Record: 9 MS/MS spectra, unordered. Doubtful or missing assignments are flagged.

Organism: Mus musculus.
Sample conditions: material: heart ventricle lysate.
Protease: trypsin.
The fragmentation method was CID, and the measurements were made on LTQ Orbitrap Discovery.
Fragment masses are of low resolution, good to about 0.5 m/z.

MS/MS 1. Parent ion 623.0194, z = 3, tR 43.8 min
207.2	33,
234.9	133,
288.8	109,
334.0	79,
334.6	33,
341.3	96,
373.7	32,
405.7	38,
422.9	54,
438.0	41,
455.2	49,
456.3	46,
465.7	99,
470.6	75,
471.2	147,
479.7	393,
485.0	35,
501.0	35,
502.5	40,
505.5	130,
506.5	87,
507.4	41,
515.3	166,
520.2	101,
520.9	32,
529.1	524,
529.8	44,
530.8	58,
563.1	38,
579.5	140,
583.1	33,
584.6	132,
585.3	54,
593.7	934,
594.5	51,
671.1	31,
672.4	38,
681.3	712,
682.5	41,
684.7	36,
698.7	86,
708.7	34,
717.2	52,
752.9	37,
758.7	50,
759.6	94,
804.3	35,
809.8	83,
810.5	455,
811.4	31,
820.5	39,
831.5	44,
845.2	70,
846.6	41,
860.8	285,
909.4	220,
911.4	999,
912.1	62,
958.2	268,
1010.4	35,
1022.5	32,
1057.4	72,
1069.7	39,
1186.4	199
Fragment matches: y7++ = 341.3, y8++ = 405.7, y9++ = 455.2, y5 = 471.2, b8++ = 479.7, b9-H2O++ = 520.2, b9++ = 529.1, b10++ = 593.7, y7 = 681.3, y7 13C = 682.5, b12++ = 698.7, b6 = 717.2, b15++ = 804.3, y8 = 810.5, y8 13C = 811.4, b7 = 845.2, b16++ = 860.8, y9 = 909.4, y10 = 1022.5, b9 = 1057.4, b10 = 1186.4
Leading candidate: [Carbamidomethyl]-KM[Oxidation]GLVDQLVEPLGPGIK (low, 60%)

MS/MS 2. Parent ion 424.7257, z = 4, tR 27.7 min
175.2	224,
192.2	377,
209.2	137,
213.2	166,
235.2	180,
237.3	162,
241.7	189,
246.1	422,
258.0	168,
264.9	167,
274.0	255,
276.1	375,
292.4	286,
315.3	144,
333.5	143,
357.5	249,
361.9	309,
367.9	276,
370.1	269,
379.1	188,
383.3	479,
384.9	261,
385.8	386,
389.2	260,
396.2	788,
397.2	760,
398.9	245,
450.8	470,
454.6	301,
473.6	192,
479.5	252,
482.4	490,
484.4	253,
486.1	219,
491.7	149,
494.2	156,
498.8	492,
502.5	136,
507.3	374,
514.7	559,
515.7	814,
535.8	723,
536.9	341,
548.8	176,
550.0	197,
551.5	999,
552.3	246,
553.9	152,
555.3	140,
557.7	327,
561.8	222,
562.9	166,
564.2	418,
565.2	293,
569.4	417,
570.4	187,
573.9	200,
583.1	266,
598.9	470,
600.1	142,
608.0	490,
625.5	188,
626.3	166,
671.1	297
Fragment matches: y1 = 175.2, y2 = 246.1, b2 = 315.3, y3 = 383.3, y8++ = 398.9, b7++ = 450.8, b8++ = 479.5, y4 = 482.4, b4 = 551.5, b4 13C = 552.3, y5 = 569.4, y5 13C = 570.4, b11++ = 608.0
Leading candidate: [Carbamidomethyl]-RTVHYEGGAVSVHAR (medium, 70%)

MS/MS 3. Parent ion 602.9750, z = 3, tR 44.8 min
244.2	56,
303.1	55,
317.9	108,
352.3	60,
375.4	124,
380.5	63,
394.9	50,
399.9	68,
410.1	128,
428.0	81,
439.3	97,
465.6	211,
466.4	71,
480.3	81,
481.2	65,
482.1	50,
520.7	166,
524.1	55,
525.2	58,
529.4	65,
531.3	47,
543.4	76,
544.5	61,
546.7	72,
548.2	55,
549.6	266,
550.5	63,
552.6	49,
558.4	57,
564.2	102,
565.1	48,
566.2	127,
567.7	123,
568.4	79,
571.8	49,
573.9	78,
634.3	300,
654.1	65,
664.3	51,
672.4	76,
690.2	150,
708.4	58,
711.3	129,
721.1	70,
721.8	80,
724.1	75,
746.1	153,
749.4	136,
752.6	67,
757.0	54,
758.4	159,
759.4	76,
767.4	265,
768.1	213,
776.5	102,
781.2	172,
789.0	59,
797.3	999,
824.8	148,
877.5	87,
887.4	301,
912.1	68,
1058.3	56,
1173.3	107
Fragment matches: y2 = 303.1, y5++ = 317.9, y6++ or b7-H2O++ = 375.4, b4-H2O = 410.1, b4 = 428.0, y7++ = 439.3, b8++ = 465.6, y8++ or b9-H2O++ = 520.7, b5 = 525.2, y5 = 634.3, y11++ = 690.2, y6 = 749.4, b7 = 767.4, y13++ = 797.3, y7 = 877.5
Leading candidate: [Carbamidomethyl]-GVTLPELYQDPAYQR (medium, 70%)

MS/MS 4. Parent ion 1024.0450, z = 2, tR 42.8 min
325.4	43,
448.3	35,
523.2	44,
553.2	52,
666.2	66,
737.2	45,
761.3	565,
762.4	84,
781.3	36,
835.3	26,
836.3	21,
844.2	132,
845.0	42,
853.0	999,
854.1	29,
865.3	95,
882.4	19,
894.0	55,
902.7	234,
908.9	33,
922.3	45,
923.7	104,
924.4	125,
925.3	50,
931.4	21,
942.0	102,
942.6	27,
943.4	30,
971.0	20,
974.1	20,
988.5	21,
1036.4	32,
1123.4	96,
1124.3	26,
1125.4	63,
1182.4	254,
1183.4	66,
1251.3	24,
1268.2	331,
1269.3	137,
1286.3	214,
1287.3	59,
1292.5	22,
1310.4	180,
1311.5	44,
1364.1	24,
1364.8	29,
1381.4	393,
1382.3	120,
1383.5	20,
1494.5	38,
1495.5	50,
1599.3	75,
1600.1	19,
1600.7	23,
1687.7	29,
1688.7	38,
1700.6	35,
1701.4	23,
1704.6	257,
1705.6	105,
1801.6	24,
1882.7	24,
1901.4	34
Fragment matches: y4 = 448.3, b5 = 553.2, b6 = 666.2, b7 = 737.2, y7 = 761.3, y7 13C = 762.4, y16-H2O++ or y16-NH3++ = 844.2, y16++ = 853.0, b8 = 865.3, y17++ = 902.7, b9 = 922.3, y8 = 924.4, y8 13C = 925.3, b10 = 1036.4, b11 = 1123.4, b11 13C = 1124.3, y10 = 1125.4, y11 = 1182.4, y11 13C = 1183.4, b12 = 1286.3, b12 13C = 1287.3, y12-H2O = 1292.5, y12 = 1310.4, y12 13C = 1311.5, y13 = 1381.4, y13 13C = 1382.3, y14 = 1494.5, y16-NH3 = 1687.7, b16 = 1700.6, b16 13C = 1701.4, y16 = 1704.6, y16 13C = 1705.6, b17 = 1801.6, b18-H2O = 1882.7
Leading candidate: [Carbamidomethyl]-VSVPLIAQGNSYPSETTVK (medium, 70%)

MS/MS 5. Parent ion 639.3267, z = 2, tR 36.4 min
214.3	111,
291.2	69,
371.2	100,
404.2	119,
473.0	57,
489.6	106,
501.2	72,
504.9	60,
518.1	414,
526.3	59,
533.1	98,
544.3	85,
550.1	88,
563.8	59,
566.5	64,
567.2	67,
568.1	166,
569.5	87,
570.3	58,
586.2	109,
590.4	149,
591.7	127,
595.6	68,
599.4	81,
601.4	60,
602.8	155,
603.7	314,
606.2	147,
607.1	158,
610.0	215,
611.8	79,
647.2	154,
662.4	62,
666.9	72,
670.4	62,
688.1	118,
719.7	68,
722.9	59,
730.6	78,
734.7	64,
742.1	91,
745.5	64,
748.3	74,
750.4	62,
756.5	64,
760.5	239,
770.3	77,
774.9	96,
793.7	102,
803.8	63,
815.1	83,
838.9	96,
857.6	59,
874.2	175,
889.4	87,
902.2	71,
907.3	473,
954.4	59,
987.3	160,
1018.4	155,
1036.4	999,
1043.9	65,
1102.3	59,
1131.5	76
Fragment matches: y3 = 291.2, b3 = 371.2, y4 = 404.2, b4 = 518.1, y5 = 533.1, y6 = 590.4, y7 = 647.2, b6 = 688.1, y8 = 760.5, b8 = 874.2, y9-H2O = 889.4, y9 = 907.3, b9 = 987.3, y10-H2O = 1018.4, y10 = 1036.4
Leading candidate: [Carbamidomethyl]-AIEM[Oxidation]LGGELGSK (medium, 70%)

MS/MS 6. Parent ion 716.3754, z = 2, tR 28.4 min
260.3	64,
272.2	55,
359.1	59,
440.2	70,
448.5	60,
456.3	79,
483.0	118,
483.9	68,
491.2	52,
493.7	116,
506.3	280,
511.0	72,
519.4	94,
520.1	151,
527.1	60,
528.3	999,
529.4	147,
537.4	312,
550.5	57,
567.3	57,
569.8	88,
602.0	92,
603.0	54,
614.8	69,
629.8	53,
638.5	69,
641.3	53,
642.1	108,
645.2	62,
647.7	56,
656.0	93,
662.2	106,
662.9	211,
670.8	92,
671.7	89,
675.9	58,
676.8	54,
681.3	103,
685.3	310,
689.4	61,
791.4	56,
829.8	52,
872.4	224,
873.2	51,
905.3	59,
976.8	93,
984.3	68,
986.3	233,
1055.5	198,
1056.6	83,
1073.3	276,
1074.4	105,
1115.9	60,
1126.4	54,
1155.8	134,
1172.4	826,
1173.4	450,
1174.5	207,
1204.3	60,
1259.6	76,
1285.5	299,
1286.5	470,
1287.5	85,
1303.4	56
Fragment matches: y3 = 359.1, b8++ = 493.7, b4 = 527.1, b9-H2O++ = 528.3, b9++ = 537.4, b5 = 641.3, y7 = 791.4, b7 = 872.4, b7 13C = 873.2, y8 = 905.3, b8 = 986.3, b9 = 1073.3, b9 13C = 1074.4, b10 = 1172.4, b10 13C = 1173.4, b11 = 1285.5
Leading candidate: [Carbamidomethyl]-IERANAC[Carbamidomethyl]NSVIK (medium, 70%)

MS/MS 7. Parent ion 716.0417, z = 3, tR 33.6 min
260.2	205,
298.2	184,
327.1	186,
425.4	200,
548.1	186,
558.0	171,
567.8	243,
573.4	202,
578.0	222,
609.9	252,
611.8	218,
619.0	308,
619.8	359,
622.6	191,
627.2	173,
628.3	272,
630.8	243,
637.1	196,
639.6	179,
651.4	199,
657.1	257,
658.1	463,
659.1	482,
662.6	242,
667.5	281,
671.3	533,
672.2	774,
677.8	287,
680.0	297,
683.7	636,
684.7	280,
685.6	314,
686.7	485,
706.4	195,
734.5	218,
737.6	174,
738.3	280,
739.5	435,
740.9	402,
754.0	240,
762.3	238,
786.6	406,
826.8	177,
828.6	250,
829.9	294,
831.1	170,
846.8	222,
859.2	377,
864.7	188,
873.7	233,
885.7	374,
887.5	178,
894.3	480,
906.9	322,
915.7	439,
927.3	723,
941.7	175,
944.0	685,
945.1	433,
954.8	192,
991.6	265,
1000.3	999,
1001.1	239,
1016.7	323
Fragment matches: y2 = 260.2, b13++ = 658.1, b7 = 739.5, y14++ = 754.0, b15++ = 786.6, b16++ = 829.9, y16++ = 846.8, b17++ = 894.3, b18++ = 944.0, b19-H2O++ = 991.6
Leading candidate: [Carbamidomethyl]-VKAVNAVGTSENSQESEVIK (very low, 35%)

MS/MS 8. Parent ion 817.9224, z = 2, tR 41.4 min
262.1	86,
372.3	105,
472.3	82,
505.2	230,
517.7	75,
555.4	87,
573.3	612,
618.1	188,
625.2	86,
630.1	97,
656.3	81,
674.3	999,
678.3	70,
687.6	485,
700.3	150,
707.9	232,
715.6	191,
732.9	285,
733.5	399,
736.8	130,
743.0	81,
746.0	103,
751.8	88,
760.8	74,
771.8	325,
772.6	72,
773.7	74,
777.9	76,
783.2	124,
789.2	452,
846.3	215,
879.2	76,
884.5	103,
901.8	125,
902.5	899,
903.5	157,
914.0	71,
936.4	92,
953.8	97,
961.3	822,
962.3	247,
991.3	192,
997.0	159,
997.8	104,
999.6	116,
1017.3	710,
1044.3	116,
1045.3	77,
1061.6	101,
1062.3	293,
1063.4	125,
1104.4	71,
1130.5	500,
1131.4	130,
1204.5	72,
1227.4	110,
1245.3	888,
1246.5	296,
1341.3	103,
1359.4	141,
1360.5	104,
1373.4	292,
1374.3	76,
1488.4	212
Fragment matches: b2 = 262.1, b4 = 505.2, y5 = 573.3, b5 = 618.1, y6-H2O = 656.3, y6 = 674.3, y12-H2O++ = 678.3, y12++ = 687.6, y13++ = 760.8, y7 = 789.2, b7 = 846.3, y8 = 902.5, y8 13C = 903.5, b8 = 961.3, b8 13C = 962.3, y9 = 1017.3, b9-H2O = 1044.3, b9 = 1062.3, b9 13C = 1063.4, y10 = 1130.5, y10 13C = 1131.4, y11 = 1245.3, b12 = 1359.4, b12 13C = 1360.5, y12 = 1373.4, y12 13C = 1374.3
Leading candidate: [Carbamidomethyl]-GFKDLDLDTPSIEK (fairly high, 90%)

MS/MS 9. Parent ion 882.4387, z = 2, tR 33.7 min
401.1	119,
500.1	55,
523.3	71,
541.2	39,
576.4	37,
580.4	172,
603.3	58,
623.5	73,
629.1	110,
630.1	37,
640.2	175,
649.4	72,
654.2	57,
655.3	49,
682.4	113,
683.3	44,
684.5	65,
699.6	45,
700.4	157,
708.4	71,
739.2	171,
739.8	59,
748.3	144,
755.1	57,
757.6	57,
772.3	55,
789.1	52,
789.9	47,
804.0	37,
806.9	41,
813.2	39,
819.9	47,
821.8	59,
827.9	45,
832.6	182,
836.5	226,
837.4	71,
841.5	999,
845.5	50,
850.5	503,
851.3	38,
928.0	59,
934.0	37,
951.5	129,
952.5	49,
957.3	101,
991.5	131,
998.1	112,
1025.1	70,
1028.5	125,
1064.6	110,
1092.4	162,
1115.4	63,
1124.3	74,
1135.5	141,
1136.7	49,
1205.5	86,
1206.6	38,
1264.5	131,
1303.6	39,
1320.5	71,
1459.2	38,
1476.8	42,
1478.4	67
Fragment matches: b3 = 401.1, b4 = 500.1, y4 = 523.3, y5 = 580.4, b5 = 629.1, b5 13C = 630.1, b6-H2O or y12++ = 682.4, b6 = 700.4, y6 = 708.4, b7 = 813.2, y7 = 836.5, y7 13C = 837.4, y8 = 951.5, y8 13C = 952.5, a9 = 1028.5, y9 = 1064.6, y10 = 1135.5, y10 13C = 1136.7, y11 = 1264.5
Leading candidate: [Carbamidomethyl]-VEDVEALDQKGYNAR (medium, 65%); alternatively VE[Carbamidomethyl]DVEALDQKGYNAR (very low, 10%)
Localization is not certain.